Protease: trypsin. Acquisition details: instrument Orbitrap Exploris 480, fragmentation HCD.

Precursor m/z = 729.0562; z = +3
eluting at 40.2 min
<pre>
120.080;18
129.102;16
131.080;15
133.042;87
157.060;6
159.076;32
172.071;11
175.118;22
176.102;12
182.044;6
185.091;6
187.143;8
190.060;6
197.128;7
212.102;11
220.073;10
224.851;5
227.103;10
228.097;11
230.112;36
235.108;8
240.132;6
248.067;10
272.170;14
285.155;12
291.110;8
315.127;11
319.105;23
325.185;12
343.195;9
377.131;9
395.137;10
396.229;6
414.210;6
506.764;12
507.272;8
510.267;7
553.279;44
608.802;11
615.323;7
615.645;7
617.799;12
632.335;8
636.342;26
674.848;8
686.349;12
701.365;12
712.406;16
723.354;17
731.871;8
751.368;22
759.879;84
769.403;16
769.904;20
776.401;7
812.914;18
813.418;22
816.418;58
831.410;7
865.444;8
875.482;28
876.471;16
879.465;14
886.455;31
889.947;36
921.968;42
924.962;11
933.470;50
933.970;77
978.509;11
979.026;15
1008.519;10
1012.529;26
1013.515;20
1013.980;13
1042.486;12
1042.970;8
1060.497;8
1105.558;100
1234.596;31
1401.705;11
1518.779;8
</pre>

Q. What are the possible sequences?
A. GATLAFSHGFAIHYNQVVPR (confidence 0.90)

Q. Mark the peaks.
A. 120.080 -> imm. F | 175.118 -> y1 | 212.102 -> b3-H2O | 230.112 -> b3 | 272.170 -> y2 | 325.185 -> b4-H2O | 343.195 -> b4 | 414.210 -> int IHY | 506.764 -> y8 2+ | 712.406 -> y6 | 769.403 -> y13 2+ | 769.904 -> y13 2+ M+1 | 812.914 -> y14 2+ | 813.418 -> y14 2+ M+1 | 886.455 -> y15 2+ | 921.968 -> y16 2+ | 978.509 -> y17 2+ | 1012.529 -> y8

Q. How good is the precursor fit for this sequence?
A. Computed m/z 729.0482, giving +10.9 ppm error.